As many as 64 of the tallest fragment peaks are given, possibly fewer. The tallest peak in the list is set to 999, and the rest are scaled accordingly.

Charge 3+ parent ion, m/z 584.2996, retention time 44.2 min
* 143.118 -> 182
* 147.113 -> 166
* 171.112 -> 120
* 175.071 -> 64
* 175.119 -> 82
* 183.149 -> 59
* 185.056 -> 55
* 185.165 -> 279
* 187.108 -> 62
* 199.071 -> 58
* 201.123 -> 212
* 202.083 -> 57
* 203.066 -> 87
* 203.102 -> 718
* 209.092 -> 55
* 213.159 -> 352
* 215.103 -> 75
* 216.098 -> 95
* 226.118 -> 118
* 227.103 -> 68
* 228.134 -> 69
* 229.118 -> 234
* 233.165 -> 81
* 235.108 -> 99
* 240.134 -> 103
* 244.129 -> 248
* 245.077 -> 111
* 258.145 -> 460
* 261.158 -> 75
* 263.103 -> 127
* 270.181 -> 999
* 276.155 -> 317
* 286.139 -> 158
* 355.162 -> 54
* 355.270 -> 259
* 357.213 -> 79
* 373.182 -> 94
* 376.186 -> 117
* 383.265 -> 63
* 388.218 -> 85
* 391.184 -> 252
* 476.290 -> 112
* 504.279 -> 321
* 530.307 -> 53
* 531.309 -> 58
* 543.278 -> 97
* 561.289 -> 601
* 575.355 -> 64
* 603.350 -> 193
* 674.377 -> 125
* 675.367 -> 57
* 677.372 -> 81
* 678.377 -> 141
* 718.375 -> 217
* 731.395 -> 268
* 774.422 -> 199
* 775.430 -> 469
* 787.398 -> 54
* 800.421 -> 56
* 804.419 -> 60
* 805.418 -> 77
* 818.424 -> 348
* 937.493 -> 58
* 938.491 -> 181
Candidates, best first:
1. KDFLVDSQSGLGLDEK (high, 99%)
Modifications: none
Elemental formula: C76H123N19O28
Monoisotopic mass: 1749.8785 Da
Error: -0.9 ppm
Share of listed intensity explained: 41%
Bonds covered: 12 of 15
From protein: Eukaryotic translation initiation factor eIF-1 (MMYC01_200812, A0A175WGC2)
Residues: 99-114
Order taken from the database: K1-D2, F3-L4, G12-L13
What each peak is: 147.113 y1 | 226.118 b2-18 | 227.103 b2-17 | 228.134 internal GLG | 244.129 b2 | 258.145 y2-18 | 276.155 y2 | 286.139 internal GLD | 373.182 b3-18 | 376.186 internal DFL | 391.184 y3 | 504.279 b4 | 543.278 y5-18 | 561.289 y5 | 575.355 a5 | 603.350 b5 | 674.377 y6 | 718.375 b6 | 731.395 y7 | 787.398 b7-18 | 800.421 y8-18 | 805.418 b7 | 818.424 y8

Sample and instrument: Sample: Madurella mycetomatis. Conditions of this sample: strain: MM55; material: mycelia; treatment: iron limitation; time: 7 days; medium: iron-deplete yeast nitrogen base with glucose and glutamine, pH 6.5; extract: SDS lysate, FASP tryptic digest. Proteolytic enzyme: trypsin. MS instrument: Q Exactive | fragmentation: HCD.